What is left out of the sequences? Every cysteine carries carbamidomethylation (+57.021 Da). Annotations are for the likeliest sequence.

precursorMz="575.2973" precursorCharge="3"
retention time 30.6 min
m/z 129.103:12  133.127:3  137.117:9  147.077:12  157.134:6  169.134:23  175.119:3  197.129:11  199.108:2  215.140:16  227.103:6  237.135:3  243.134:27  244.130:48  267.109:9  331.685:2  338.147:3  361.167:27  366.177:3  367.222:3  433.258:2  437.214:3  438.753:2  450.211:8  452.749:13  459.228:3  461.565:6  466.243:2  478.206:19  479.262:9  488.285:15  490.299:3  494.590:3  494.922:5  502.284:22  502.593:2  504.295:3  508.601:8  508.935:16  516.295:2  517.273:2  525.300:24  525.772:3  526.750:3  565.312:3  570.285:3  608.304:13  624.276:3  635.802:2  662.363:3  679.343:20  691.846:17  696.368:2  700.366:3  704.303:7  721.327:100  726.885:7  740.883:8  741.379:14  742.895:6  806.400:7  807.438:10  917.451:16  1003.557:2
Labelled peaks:
| m/z | ion |
|---|---|
| 721.327 | y6+ |
| 244.130 | y2+ |
| 243.134 | b2+ |
| 361.167 | y6++ |
| 169.134 | internal PV-CO |
| 502.284 | b9++ |
| 679.343 | b6+ |
| 478.206 | y4-NH3+ |
| 691.846 | y12++ |
| 215.140 | a2+ |
| 917.451 | y8+ |
| 741.379 | y13++ |
| 452.749 | b8++ |
| 608.304 | b5+ |
| 147.077 | y1+ |
| 197.129 | internal PV |
| 807.438 | b7+ |
| 267.109 | internal HE |
| 479.262 | b4+ |
| 740.883 | b13++ |
| 704.303 | y6-NH3+ |
| 461.565 | y12+++ |
| 227.103 | y2-NH3+ |
| 494.922 | y13+++ M+1 |
| 459.228 | y8++ |
| 437.214 | internal VHEA |
| 366.177 | internal EVH |
| 494.590 | y13+++ |
| 338.147 | internal HEA |
| 624.276 | y5+ |
| 237.135 | internal VH |
| 1003.557 | b9+ |
| 466.243 | internal HEAK |
Best match: LEVHEAKPVPENHPQ
Confidence in the match: 99%
Mods: none | Monoisotopic mass: 1722.8689 Da | Precursor mass error: +0.7 ppm | Backbone bonds with an ion: 11 of 14 | Protein: Translocation protein SEC63 homolog (SEC63, Q9UGP8) | Observed mass: 1722.870 Da | Residues the ladder does not order: L1-E2, E11-H13

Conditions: This sample is of Homo sapiens origin. Recorded for this sample: strain: U2OS; material: cells; time: 2 h; extract: TiO2 phosphopeptide enrichment; method: SILAC; Q Exactive; fraction: TiO2 round 1, SCX fraction 03. Peptides were fragmented with HCD.